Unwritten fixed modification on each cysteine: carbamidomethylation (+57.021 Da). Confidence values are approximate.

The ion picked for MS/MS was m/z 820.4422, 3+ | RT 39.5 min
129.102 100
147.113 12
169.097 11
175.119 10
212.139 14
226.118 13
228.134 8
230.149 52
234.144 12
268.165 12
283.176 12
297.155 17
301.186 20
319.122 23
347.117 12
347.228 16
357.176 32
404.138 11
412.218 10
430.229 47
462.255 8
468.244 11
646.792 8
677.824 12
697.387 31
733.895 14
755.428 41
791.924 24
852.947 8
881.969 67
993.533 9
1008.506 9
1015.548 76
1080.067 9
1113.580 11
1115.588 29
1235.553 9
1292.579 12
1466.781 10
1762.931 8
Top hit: TKAEPAVPQAPQKTQEPPVDLSK
Confidence: confident, 99%
Formula: C108H179N29O36
Calculated mass: 2458.3068 Da
Error: -0.8 ppm
Backbone bonds with an ion: 11 of 22
Observed mass: 2458.305 Da
Matched peaks: 129.102 [y1-18]; 1015.548 [y19^2]; 881.969 [y16^2]; 230.149 [b2]; 430.229 [b4]; 755.428 [y7]; 697.387 [b7]; 1115.588 [y21^2]; 301.186 [b3]; 297.155 [int. PQA]; 347.228 [y3]; 212.139 [b2-18]; 733.895 [y13^2]; 226.118 [int. PQ]; 268.165 [int. PAV]; 147.113 [y1]; 234.144 [y2]; 283.176 [b3-18]; 169.097 [int. PA]; 1113.580 [y10]; 1466.781 [y13]; 412.218 [b4-18]; 1080.067 [y20^2]; 993.533 [b10]; 462.255 [y4]; 1762.931 [y16]; 852.947 [b16^2]

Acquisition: Taxon: Homo sapiens. Conditions of this sample: method: strong cation exchange fractionation; extract: strong cation exchange peptide fraction; fraction: SCX fraction 4. Cleavage enzyme: trypsin. Fragmentation technique: HCD.